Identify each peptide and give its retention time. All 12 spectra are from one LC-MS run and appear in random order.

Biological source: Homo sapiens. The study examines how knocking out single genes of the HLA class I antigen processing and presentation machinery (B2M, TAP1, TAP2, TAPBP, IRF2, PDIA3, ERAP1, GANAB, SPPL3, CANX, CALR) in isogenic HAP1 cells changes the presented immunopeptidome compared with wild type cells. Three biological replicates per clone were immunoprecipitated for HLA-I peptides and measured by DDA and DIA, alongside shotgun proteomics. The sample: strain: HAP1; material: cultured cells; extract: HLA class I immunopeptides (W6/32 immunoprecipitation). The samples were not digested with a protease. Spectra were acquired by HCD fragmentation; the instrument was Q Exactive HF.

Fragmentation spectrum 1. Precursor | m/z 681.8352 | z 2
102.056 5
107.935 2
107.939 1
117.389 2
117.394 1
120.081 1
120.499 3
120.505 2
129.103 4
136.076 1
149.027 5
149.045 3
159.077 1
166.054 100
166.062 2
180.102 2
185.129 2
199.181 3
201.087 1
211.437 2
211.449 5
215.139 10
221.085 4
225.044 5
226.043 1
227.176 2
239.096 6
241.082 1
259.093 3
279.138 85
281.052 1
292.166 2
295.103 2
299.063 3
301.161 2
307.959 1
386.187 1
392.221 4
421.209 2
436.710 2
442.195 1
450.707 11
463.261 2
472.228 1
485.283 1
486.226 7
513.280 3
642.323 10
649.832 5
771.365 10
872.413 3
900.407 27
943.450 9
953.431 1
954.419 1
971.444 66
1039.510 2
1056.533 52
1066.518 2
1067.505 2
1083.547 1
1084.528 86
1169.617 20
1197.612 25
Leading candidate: RENLEEEAIIM(ox)
Conf.: 99%
Assignments: immonium E 102.056, y1 166.054, int AI 185.129, int II-CO 199.181, int EA 201.087, y2-CH4SO 215.139, int II 227.176, int EE-H2O 241.082, int EE 259.093, y2 279.138, b6^2 386.187, y3 392.221, b7-NH3^2 442.195, b7^2 450.707, y4 463.261, a4 485.283, b8^2 486.226, b4 513.280, b5 642.323, precursor-CH4SO^2 649.832, b6 771.365, a7 872.413, b7 900.407, a8 943.450, b8-H2O 953.431, b8-NH3 954.419, b8 971.444, a9 1056.533, b9-H2O 1066.518, b9-NH3 1067.505, b9 1084.528, a10 1169.617, b10 1197.612
Elution time: 69.3 minutes

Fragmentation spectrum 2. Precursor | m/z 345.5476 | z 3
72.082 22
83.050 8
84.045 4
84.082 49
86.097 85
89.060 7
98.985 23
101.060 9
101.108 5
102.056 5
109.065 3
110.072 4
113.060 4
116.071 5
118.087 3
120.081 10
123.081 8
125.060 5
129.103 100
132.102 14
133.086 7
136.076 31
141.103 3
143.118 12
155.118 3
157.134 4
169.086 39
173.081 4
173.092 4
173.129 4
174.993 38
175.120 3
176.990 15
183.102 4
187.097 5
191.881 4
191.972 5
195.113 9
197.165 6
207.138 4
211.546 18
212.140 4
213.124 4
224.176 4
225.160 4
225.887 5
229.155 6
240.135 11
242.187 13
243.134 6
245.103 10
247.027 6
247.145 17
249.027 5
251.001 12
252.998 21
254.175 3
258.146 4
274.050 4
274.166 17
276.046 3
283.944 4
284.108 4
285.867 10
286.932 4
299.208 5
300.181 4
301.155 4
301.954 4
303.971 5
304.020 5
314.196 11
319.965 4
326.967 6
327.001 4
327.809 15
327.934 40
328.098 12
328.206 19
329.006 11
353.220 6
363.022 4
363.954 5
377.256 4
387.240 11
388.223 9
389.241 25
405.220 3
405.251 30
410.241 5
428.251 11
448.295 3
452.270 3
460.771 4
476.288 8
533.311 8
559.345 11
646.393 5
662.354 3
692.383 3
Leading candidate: KLYAGLKEL
Conf.: 99%
Assignments: immonium E-H2O 84.045, immonium K-NH3 84.082, immonium L/I 86.097, a1 101.108, immonium E 102.056, y1 132.102, immonium Y 136.076, b2-H2O 224.176, b2-NH3 225.160, b2 242.187, y2-H2O 243.134, int GLK 299.208, a3 377.256, b3-H2O 387.240, b3-NH3 388.223, y3 389.241, b3 405.251, int GLKE 428.251, a4 448.295, b8^2 452.270, b4 476.288, b5 533.311, y5 559.345, b6 646.393
Elution time: 65.2 minutes

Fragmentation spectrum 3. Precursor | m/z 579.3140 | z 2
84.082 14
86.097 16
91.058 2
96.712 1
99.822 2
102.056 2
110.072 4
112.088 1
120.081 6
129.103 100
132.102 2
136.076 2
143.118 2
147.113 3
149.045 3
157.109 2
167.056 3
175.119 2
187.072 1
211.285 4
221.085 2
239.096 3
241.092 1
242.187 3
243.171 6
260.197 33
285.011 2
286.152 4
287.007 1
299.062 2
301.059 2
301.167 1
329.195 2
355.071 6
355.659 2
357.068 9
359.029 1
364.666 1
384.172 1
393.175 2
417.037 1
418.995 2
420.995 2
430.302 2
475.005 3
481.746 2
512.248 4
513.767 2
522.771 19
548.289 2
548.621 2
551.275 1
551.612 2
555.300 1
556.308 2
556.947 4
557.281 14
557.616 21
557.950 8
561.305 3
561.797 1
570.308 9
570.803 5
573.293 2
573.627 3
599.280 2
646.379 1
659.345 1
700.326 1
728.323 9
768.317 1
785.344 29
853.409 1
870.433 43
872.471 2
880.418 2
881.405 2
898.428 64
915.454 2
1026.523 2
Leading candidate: REPESEGIKL
Conf.: 99%
Assignments: immonium K-NH3 84.082, immonium L/I 86.097, immonium E 102.056, immonium R-NH3 112.088, y1 132.102, y2-H2O 242.187, y2-NH3 243.171, y2 260.197, b2 286.152, b6-H2O^2 355.659, b6^2 364.666, b7-H2O^2 384.172, b7^2 393.175, y4 430.302, b4 512.248, b9^2 513.767, precursor-H2O^2 570.308, precursor-NH3^2 570.803, b5 599.280, y6 646.379, a6 700.326, b6 728.323, b7-NH3 768.317, b7 785.344, a8 870.433, y8 872.471, b8-H2O 880.418, b8-NH3 881.405, b8 898.428, b9 1026.523
Elution time: 52.3 minutes

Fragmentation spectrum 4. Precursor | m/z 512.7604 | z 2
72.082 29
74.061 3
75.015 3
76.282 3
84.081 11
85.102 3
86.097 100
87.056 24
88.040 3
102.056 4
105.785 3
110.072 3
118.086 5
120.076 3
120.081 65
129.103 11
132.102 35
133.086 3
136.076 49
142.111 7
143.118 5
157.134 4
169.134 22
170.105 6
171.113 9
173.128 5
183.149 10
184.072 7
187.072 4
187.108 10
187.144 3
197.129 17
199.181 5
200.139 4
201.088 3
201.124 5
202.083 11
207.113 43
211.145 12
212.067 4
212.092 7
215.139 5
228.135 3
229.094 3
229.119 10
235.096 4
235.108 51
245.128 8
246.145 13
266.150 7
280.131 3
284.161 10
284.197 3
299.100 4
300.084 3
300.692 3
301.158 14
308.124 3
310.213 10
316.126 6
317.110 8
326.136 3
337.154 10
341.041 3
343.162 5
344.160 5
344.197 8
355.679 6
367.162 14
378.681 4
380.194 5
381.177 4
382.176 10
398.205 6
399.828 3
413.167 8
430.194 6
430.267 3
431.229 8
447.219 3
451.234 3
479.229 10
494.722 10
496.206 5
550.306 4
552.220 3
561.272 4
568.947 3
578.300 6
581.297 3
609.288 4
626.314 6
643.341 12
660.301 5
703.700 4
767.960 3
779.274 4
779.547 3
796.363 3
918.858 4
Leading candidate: YAFPVSNNL
Conf.: 99%
Assignments: immonium V 72.082, immonium L/I 86.097, immonium N 87.056, immonium F 120.081, y1 132.102, immonium Y 136.076, int PV-CO 169.134, int SN-H2O 184.072, int VS 187.108, int PV 197.129, int SN 202.083, a2 207.113, y2-H2O 228.135, int NN 229.094, y2-NH3 229.119, b2 235.108, int FP 245.128, y2 246.145, int PVS-H2O 266.150, int PVS 284.161, int SNN 316.126, y3-NH3 343.162, int FPV 344.197, b3 382.176, int PVSN 398.205, y4-NH3 430.194, int FPVS 431.229, y4 447.219, a4 451.234, b4 479.229, a5 550.306, b5 578.300, y6-NH3 626.314, y6 643.341
Elution time: 98.4 minutes

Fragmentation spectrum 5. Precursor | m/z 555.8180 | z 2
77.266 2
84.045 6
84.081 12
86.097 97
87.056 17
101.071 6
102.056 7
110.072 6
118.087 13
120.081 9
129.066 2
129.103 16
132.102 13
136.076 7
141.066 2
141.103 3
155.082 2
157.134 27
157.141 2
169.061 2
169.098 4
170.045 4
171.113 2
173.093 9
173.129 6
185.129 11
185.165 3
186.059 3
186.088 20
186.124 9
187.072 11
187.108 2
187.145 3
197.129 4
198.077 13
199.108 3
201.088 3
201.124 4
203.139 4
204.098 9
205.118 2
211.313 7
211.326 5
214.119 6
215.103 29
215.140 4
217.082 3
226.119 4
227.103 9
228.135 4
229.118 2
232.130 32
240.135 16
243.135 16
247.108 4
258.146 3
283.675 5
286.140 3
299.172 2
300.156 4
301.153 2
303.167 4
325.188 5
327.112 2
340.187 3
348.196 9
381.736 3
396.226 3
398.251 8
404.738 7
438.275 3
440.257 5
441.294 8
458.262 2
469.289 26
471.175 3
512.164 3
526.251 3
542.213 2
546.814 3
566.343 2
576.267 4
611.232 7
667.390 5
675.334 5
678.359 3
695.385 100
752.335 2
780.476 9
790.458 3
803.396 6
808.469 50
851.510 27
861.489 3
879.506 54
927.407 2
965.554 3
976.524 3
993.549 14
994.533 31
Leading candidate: RLQAPELANV
Conf.: 99%
Assignments: immonium E-H2O 84.045, immonium L/I 86.097, immonium N 87.056, immonium Q 101.071, immonium E 102.056, y1 118.087, int AP-CO 141.103, int LA-CO 157.134, int AP 169.098, int LA 185.129, int AN 186.088, int PE-CO 199.108, y2-H2O 214.119, y2-NH3 215.103, int EL-CO 215.140, int PE 227.103, y2 232.130, int EL 243.135, b5^2 283.675, y3-NH3 286.140, int LAN 299.172, y3 303.167, int PEL 340.187, b6^2 348.196, b7-NH3^2 396.226, b3 398.251, b7^2 404.738, b8^2 440.257, a4 441.294, b4 469.289, precursor-H2O^2 546.814, b5 566.343, a6 667.390, b6-NH3 678.359, b6 695.385, a7 780.476, b7-H2O 790.458, b7 808.469, a8 851.510, b8-H2O 861.489, b8 879.506, a9 965.554, b9-NH3 976.524, b9 993.549
Elution time: 77.0 minutes

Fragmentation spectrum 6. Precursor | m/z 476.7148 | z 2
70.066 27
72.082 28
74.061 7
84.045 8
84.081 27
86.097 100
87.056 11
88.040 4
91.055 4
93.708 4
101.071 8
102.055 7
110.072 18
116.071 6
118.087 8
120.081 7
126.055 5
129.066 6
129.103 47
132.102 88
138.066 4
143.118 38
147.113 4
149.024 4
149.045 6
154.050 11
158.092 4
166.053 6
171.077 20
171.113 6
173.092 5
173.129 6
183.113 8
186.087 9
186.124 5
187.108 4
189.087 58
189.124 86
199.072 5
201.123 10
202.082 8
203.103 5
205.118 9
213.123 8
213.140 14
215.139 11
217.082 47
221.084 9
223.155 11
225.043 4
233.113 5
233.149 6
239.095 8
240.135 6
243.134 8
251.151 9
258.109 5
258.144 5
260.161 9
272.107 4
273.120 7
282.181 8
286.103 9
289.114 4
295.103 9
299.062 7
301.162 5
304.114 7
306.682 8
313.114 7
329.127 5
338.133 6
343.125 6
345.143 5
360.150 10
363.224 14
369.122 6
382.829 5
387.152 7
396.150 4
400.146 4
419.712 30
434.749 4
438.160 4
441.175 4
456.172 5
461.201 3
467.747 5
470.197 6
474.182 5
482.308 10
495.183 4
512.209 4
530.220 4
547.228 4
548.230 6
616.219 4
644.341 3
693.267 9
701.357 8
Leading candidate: SESTSSNAGL
Conf.: 99%
Assignments: immonium T 74.061, immonium E-H2O 84.045, immonium L/I 86.097, immonium N 87.056, immonium E 102.055, y1 132.102, y2-H2O 171.113, a2 189.087, y2 189.124, b2-H2O 199.072, b2 217.082, y3 260.161, int SNA 273.120, b3-H2O 286.103, int SSN 289.114, b3 304.114, int SSNA 360.150, b4-H2O 387.152, b5-H2O 474.182, b7 693.267
Elution time: 36.0 minutes

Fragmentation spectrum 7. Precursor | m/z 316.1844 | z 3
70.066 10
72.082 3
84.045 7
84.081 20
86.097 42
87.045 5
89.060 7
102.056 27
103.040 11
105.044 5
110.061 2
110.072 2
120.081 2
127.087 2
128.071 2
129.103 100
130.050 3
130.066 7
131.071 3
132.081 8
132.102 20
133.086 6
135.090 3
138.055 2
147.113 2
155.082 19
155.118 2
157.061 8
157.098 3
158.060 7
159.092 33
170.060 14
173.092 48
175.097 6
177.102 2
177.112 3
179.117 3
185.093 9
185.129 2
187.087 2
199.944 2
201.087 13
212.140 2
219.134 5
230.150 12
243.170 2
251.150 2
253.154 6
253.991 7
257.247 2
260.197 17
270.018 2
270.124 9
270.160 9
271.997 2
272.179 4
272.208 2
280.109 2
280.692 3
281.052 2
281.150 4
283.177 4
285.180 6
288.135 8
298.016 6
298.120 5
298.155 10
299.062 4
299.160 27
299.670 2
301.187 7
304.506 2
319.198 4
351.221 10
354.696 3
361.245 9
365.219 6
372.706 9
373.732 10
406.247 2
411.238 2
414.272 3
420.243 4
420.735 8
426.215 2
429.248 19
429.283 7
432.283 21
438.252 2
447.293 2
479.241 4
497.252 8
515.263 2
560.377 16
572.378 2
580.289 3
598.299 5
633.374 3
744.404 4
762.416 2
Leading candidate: AEWKATKL
Conf.: 99%
Assignments: immonium E-H2O 84.045, immonium K-NH3 84.081, immonium L/I 86.097, immonium E 102.056, y1 132.102, immonium W 159.092, a2 173.092, b2 201.087, y2-NH3 243.170, y2 260.197, y5-NH3^2 272.179, y5^2 280.692, int KAT-H2O 283.177, int KAT 301.187, y3 361.245, y6-NH3^2 365.219, y6^2 373.732, y4-H2O 414.272, y7-H2O^2 429.248, int KATK 429.283, y4 432.283, y7^2 438.252, b4-H2O 497.252, b4 515.263, y5 560.377
Elution time: 47.0 minutes

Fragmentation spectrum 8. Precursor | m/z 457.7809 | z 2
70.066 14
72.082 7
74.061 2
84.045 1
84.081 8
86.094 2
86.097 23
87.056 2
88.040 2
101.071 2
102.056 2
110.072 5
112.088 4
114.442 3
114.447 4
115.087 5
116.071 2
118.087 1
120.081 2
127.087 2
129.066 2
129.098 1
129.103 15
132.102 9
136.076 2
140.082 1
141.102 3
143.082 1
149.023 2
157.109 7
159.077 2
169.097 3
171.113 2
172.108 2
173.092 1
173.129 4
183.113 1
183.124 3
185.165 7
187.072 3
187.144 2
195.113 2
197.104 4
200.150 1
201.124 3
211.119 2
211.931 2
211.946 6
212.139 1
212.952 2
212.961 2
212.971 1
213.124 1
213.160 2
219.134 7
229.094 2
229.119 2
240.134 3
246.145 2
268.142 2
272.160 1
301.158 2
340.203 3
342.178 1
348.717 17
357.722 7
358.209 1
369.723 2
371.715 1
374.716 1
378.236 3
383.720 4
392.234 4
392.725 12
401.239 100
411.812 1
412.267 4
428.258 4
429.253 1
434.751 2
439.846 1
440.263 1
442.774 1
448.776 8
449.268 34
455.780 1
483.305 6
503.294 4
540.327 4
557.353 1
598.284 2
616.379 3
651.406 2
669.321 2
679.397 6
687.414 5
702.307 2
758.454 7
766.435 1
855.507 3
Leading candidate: RAALAGRSL
Conf.: 90%
Not ruled out: RAALQRSL, probability 5%
The evidence is split between these peptides.
Assignments under the best match: immonium L/I 86.097, immonium R-NH3 112.088, y1 132.102, a2 200.150, y2-H2O 201.124, b2-NH3 211.119, y2 219.134, b7-NH3^2 340.203, b7^2 348.717, y3-NH3 358.209, b8-NH3^2 383.720, b8^2 392.234, b4 412.267, precursor-H2O^2 448.776, precursor-NH3^2 449.268, b5 483.305, y5 503.294, b6 540.327, y6 616.379, b7-NH3 679.397, y7 687.414, y8 758.454, b8-NH3 766.435
Elution time: 38.0 minutes

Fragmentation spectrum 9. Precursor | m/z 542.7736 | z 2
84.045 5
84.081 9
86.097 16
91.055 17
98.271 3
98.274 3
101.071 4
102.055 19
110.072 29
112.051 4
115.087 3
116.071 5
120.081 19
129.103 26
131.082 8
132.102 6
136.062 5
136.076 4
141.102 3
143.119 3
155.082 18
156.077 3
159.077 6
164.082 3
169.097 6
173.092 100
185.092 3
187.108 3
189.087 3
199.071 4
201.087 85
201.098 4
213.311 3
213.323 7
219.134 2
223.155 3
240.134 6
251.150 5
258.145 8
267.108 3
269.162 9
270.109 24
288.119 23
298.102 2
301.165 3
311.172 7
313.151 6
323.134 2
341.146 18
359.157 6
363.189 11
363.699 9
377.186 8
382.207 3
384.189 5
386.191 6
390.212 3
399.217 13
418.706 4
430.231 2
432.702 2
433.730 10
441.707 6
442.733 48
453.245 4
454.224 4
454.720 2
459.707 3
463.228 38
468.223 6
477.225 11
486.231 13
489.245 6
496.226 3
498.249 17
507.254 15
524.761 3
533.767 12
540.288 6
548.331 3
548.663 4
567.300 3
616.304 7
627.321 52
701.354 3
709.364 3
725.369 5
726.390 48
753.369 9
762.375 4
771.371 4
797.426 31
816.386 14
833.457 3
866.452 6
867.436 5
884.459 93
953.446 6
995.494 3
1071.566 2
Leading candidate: AESAVSRDHL
Conf.: 99%
Assignments: immonium E-H2O 84.045, immonium L/I 86.097, immonium E 102.055, immonium H 110.072, int SA-CO 131.082, y1 132.102, int SA 159.077, int VS-H2O 169.097, a2 173.092, int VS 187.108, b2 201.087, int SAV-H2O 240.134, y2-H2O 251.150, int SAV 258.145, y2 269.162, b3-H2O 270.109, b3 288.119, b4-H2O 341.146, b4 359.157, y6^2 363.699, y3 384.189, y7-H2O^2 390.212, y7^2 399.217, y8-H2O^2 433.730, y8^2 442.733, b9-H2O^2 468.223, b9^2 477.225, int SRDH 496.226, y9-H2O^2 498.249, y9^2 507.254, precursor-H2O^2 533.767, y4 540.288, y5 627.321, b7 701.354, y6-NH3 709.364, y6 726.390, y7 797.426, b8 816.386, y8-H2O 866.452, y8-NH3 867.436, y8 884.459, b9 953.446, y9-H2O 995.494
Elution time: 32.9 minutes

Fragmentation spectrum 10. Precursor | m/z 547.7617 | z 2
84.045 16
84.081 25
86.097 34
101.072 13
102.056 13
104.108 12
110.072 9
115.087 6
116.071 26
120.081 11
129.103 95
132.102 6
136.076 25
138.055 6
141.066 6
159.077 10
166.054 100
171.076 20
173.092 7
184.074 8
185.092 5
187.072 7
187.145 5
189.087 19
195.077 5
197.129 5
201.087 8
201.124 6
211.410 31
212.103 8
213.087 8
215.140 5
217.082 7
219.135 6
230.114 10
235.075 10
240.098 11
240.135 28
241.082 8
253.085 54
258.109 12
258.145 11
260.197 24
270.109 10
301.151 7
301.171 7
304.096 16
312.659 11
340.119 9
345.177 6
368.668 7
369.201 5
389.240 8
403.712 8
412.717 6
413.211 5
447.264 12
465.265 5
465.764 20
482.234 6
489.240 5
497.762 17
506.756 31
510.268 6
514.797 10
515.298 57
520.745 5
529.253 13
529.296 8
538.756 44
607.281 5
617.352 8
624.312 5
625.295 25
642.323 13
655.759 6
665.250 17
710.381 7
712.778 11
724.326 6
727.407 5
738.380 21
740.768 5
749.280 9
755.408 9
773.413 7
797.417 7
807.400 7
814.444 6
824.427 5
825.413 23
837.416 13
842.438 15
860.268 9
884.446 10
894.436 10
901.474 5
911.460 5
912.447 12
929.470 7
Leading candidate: QELRDISSM(ox)
Conf.: 99%
Assignments: immonium E-H2O 84.045, immonium L/I 86.097, a1 101.072, immonium E 102.056, y1 166.054, y2-CH4SO 189.087, a2 230.114, y2-H2O 235.075, b2-H2O 240.098, b2-NH3 241.082, y2 253.085, b2 258.109, b5-H2O^2 312.659, y3 340.119, b6-H2O^2 369.201, b7-H2O^2 412.717, b7-NH3^2 413.211, b4-NH3 510.268, precursor-H2O^2 538.756, b5-H2O 624.312, b5-NH3 625.295, b5 642.323, y6 724.326, a6 727.407, b6-NH3 738.380, b6 755.408, y7-CH4SO 773.413, a7 814.444, b7-H2O 824.427, b7-NH3 825.413, y7 837.416, b7 842.438, a8 901.474, b8-H2O 911.460, b8-NH3 912.447, b8 929.470
Elution time: 41.3 minutes

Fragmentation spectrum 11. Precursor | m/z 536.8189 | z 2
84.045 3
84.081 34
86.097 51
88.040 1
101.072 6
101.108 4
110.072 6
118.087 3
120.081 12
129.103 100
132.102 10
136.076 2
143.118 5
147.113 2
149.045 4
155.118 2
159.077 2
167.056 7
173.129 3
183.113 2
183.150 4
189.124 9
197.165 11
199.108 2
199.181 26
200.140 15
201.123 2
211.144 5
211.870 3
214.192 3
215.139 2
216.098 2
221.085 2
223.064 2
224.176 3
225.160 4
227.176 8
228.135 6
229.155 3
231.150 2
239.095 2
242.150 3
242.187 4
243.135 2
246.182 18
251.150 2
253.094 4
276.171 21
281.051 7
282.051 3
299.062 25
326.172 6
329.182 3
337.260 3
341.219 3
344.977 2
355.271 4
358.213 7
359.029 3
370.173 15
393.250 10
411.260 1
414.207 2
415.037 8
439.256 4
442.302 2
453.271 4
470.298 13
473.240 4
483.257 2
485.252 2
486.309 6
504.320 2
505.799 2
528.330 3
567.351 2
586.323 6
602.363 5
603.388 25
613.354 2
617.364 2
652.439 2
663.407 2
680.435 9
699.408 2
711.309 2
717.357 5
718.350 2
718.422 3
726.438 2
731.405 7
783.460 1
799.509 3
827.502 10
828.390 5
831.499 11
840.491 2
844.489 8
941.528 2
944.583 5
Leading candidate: KLLEELGTGL
Conf.: 99%
Assignments: immonium E-H2O 84.045, immonium K-NH3 84.081, immonium L/I 86.097, a1 101.108, y1 132.102, y2 189.124, a2 214.192, b2-H2O 224.176, b2-NH3 225.160, b2 242.187, y4-H2O 329.182, b3-H2O 337.260, b3 355.271, b5 613.354, y7 718.350, b6 726.438, b7 783.460, b9 941.528
Elution time: 92.3 minutes

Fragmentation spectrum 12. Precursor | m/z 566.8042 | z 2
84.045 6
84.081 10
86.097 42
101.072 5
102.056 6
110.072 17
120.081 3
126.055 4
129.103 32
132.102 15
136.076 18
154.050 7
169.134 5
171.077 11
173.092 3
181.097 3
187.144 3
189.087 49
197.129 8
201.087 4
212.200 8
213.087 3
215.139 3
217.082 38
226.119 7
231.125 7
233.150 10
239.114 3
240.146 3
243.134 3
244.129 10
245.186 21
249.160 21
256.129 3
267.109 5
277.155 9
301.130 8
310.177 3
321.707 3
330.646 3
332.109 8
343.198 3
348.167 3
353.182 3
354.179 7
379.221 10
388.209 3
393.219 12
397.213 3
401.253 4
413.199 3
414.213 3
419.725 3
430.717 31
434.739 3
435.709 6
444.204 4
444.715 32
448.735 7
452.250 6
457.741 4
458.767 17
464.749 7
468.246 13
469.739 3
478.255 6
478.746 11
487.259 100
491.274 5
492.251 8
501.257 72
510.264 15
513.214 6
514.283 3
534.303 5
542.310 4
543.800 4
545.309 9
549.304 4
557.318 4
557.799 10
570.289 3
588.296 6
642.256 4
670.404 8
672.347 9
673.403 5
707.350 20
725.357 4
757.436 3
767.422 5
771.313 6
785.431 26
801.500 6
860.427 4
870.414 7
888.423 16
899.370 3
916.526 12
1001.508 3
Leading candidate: SEDKKHYIL
Conf.: 99%
Assignments: immonium E-H2O 84.045, immonium K-NH3 84.081, immonium L/I 86.097, immonium E 102.056, immonium H 110.072, y1 132.102, immonium Y 136.076, a2 189.087, b2 217.082, int DK 244.129, y2 245.186, int YI-CO 249.160, int YI 277.155, int HY 301.130, b3 332.109, b6-H2O^2 354.179, y6^2 401.253, int HYI 414.213, b7-H2O^2 435.709, b7^2 444.715, y7^2 458.767, b8-H2O^2 492.251, b8^2 501.257, y8-H2O^2 514.283, int KHYI 542.310, y4 545.309, int KKHY 557.318, precursor-H2O^2 557.799, b5-H2O 570.289, b5 588.296, y5 673.403, b6-H2O 707.350, b6 725.357, y6 801.500, a7 860.427, b7-H2O 870.414, b7 888.423, y7 916.526, b8 1001.508
Elution time: 39.3 minutes